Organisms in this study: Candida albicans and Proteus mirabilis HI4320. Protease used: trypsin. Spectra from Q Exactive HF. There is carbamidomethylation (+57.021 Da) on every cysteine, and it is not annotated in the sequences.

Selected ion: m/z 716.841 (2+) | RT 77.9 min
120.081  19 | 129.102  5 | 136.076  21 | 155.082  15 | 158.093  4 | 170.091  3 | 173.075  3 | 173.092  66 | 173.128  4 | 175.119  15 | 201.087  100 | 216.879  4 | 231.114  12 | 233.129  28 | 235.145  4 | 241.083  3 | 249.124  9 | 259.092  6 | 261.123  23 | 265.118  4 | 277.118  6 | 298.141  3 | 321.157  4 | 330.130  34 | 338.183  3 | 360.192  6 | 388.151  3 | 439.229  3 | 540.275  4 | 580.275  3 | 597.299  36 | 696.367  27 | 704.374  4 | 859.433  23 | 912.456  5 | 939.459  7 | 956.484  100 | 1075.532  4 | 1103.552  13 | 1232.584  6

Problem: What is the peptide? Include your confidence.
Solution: {"AEEFPYVGTTYR": "99%"}

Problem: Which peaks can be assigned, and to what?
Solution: 175.119 (y1), 338.183 (y2), 439.229 (y3), 540.275 (y4), 597.299 (y5), 696.367 (y6), 859.433 (y7), 956.484 (y8), 1103.552 (y9), 1232.584 (y10), 201.087 (b2), 330.130 (b3), 158.093 (y1-NH3), 321.157 (y2-NH3), 580.275 (y5-NH3), 939.459 (y8-NH3), 173.092 (a2), 233.129 (int PY-CO), 241.083 (int EE-H2O), 249.124 (int EF-CO), 259.092 (int EE), 261.123 (int PY), 265.118 (int TY), 277.118 (int EF), 360.192 (int PYV), 120.081 (immonium F), 136.076 (immonium Y)

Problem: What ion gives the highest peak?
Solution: The annotation at m/z 956.484 is y8, which stands for the last 8 residues (PYVGTTYR), charge 1+.

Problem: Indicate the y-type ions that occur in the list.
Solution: y1, y2, y3, y4, y5, y6, y7, y8, y9 and y10.

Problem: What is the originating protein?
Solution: Formate dehydrogenase-O, major subunit (fdoG, B4F0S4, Proteus mirabilis), residues 884 to 895.

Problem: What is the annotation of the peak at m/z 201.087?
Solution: The peak at m/z 201.087 is the ion b2, which here means the first 2 residues (AE), charge 1+.